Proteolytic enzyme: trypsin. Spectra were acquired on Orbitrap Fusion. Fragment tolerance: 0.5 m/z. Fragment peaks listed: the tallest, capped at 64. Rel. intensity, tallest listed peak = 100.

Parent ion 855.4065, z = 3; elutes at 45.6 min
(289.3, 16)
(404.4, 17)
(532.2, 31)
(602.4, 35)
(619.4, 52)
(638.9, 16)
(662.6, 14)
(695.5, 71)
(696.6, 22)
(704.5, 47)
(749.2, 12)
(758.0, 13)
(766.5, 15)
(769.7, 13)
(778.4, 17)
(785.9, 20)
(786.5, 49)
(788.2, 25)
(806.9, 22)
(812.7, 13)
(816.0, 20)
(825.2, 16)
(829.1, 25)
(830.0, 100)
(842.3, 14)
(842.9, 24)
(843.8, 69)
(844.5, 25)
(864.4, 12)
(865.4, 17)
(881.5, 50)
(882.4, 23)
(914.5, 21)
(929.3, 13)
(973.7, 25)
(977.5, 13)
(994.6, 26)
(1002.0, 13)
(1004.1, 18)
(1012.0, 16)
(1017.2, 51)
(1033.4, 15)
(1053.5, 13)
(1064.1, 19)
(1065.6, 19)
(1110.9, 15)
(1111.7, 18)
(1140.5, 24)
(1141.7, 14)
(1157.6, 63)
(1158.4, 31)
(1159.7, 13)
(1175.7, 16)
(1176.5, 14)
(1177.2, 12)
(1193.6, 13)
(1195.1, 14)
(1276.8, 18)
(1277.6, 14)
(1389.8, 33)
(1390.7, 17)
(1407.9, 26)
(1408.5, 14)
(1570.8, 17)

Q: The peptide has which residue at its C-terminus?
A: It is arginine (R).

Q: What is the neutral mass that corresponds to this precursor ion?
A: It comes to 2563.198 Da, via (m/z − 1.00728) × 3.

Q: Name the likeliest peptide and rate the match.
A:
1. LTESIEDYIETIYLDFSQDNR, 99%

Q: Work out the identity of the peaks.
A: 695.5 -> b12-H2O++, 1157.6 -> y9, 619.4 -> y5, 1017.2 -> b17++, 881.5 -> y7, 704.5 -> b12++, 1389.8 -> b12-H2O, 532.2 -> y4, 1158.4 -> y9 M+1, 1407.9 -> b12, 994.6 -> y8, 973.7 -> b16++, 882.4 -> y7 M+1, 785.9 -> b13++, 404.4 -> y3, 1390.7 -> b12-H2O M+1, 1570.8 -> b13, 638.9 -> b11-H2O++, 1175.7 -> y19++ or b10-H2O, 289.3 -> y2, 1110.9 -> y18++, 766.5 -> y6, 1193.6 -> b10, 977.5 -> y8-NH3, 864.4 -> y7-NH3